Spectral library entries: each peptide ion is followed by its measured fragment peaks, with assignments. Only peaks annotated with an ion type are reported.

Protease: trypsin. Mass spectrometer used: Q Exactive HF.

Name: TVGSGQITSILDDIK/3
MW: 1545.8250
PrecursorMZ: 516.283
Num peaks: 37
117.066 3 internal GS-CO
129.102 17 y1-H2O
130.086 8 y1-NH3
145.061 7 internal GS
147.113 17 y1
171.076 1 internal TS-H2O
173.128 100 a2
183.113 3 b2-H2O
186.087 12 internal GQ
187.144 2 internal IT-CO
189.086 3 internal TS
197.128 4 internal IT-H2O
199.179 4 internal IL-CO
201.123 29 b2
215.139 5 internal IT
227.174 3 internal IL
229.117 4 internal LD
240.133 1 b3-H2O
242.186 3 y2-H2O
258.143 3 b3
260.197 23 y2
273.119 4 internal SGQ
302.173 2 y5++
327.165 1 b4-H2O
330.139 9 internal GSGQ
344.144 23 internal LDD
375.223 10 y3
384.186 5 b5-H2O
429.234 6 internal SILD
457.230 7 internal ILDD
490.250 13 y4
512.243 11 b6-H2O
530.259 6 b6
603.332 22 y5
716.418 7 y6
803.451 21 y7
904.494 12 y8
ID confidence: confident, 99%

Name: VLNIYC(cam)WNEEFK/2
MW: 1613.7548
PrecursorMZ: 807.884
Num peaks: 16
120.081 46 imm(F)
129.102 48 y1-H2O
136.076 83 imm(Y)
147.113 25 y1
185.165 100 a2
200.139 68 internal LN-CO
213.160 96 b2
228.133 97 internal LN
244.093 18 internal NE
294.180 21 y2
324.102 12 internal YC(cam)
327.201 76 b3
552.264 17 y4
852.385 17 y6
1012.416 23 y7
1175.474 27 y8
ID confidence: confident, 99%

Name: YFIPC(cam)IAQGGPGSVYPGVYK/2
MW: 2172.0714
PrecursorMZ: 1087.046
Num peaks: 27
230.095 14 internal PC(cam)-CO
246.126 3 internal C(cam)I-CO
254.149 18 internal PGV
258.089 69 internal PC(cam)
274.122 4 internal C(cam)I
283.143 71 a2
310.177 22 y2
311.138 47 b2
313.184 3 internal IAQ
345.155 4 internal C(cam)IA
371.174 41 internal IPC(cam)
417.212 14 internal VYPG
442.211 21 internal PC(cam)IA
466.261 6 y4
563.318 100 y5
570.270 4 internal PC(cam)IAQ
726.380 38 y6
1066.550 15 y10
1123.564 13 y11
1180.593 29 y12
1187.524 3 b11-NH3
1291.614 12 y13-NH3
1308.645 4 y13
1309.645 4 y13 13C
1379.685 17 y14
1492.763 3 y15
1749.838 15 y17
ID confidence: confident, 99%

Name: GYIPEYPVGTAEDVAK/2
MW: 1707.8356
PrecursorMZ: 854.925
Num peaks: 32
129.102 11 y1-H2O
130.086 4 y1-NH3
136.075 28 imm(Y)
147.112 10 y1
169.133 8 internal PV-CO
193.097 30 a2
197.128 5 internal PV
199.107 31 internal PE-CO
218.149 8 y2
221.092 29 b2
227.102 100 internal PE
233.128 4 internal YP-CO
249.159 13 internal YI-CO
261.123 4 internal YP
277.154 5 internal YI
317.218 4 y3
334.174 4 b3
355.199 4 internal PVGT
390.165 37 internal PEY
487.219 4 internal PEYP
493.760 13 y10++
561.286 6 y5
575.291 13 y11++
632.324 7 y6
733.372 6 y7
790.392 32 y8
889.462 12 y9
968.505 7 y10-H2O
986.513 84 y10
1149.577 22 y11
1278.627 6 y12
1375.673 22 y13
ID confidence: confident, 98%

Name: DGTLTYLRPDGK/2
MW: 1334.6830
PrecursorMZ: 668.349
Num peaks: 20
129.102 41 y1-H2O
130.087 15 y1-NH3
136.076 53 imm(Y)
147.113 28 y1
159.075 11 internal GT
173.056 18 b2
187.144 29 internal TL-CO
197.127 11 internal TL-H2O
204.134 43 y2
215.139 21 internal TL
246.107 20 a3
256.093 60 b3-H2O
274.102 82 b3
369.178 16 b4-H2O
416.214 22 y4
572.315 22 y5
685.401 34 y6
848.461 61 y7
949.510 100 y8
1062.598 26 y9
ID confidence: confident, 99%